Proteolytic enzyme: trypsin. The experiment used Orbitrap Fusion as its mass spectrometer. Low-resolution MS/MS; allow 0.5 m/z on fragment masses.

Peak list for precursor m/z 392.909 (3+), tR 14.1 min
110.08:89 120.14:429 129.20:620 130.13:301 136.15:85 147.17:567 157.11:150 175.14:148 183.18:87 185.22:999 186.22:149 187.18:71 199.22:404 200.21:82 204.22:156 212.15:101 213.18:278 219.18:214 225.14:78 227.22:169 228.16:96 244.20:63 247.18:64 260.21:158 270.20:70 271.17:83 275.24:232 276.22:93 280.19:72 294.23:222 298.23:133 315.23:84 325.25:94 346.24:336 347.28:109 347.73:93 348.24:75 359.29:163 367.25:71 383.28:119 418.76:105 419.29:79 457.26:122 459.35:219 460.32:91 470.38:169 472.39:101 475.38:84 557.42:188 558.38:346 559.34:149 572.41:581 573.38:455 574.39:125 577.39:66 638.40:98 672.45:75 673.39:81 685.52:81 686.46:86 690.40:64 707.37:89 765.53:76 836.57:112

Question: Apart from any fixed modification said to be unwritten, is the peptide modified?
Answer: No modification to report.

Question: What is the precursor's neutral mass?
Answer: It comes to 1175.705 Da, via (m/z − 1.00728) × 3.

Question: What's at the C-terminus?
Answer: Lysine, i.e. K.

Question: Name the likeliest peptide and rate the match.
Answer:
#1 AGVIAAHSPIIK [firm, 99%]

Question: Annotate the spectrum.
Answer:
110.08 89 H immonium
120.14 429 ?
129.20 620 b2
130.13 301 ?
136.15 85 ?
147.17 567 y1
157.11 150 ?
175.14 148 ?
183.18 87 ?
185.22 999 ?
186.22 149 ?
187.18 71 ?
199.22 404 ?
200.21 82 ?
204.22 156 ?
212.15 101 ?
213.18 278 ?
219.18 214 ?
225.14 78 ?
227.22 169 ?
228.16 96 ?
244.20 63 ?
247.18 64 ?
260.21 158 y2
270.20 70 ?
271.17 83 ?
275.24 232 ?
276.22 93 ?
280.19 72 ?
294.23 222 ?
298.23 133 ?
315.23 84 ?
325.25 94 ?
346.24 336 ?
347.28 109 ?
347.73 93 y6^2
348.24 75 ?
359.29 163 ?
367.25 71 ?
383.28 119 y7^2
418.76 105 y8^2
419.29 79 ?
457.26 122 ?
459.35 219 b10^2
460.32 91 ?
470.38 169 y4
472.39 101 ?
475.38 84 y9^2
557.42 188 y5
558.38 346 ?
559.34 149 ?
572.41 581 ?
573.38 455 ?
574.39 125 ?
577.39 66 ?
638.40 98 ?
672.45 75 ?
673.39 81 ?
685.52 81 ?
686.46 86 ?
690.40 64 ?
707.37 89 b8
765.53 76 y7
836.57 112 y8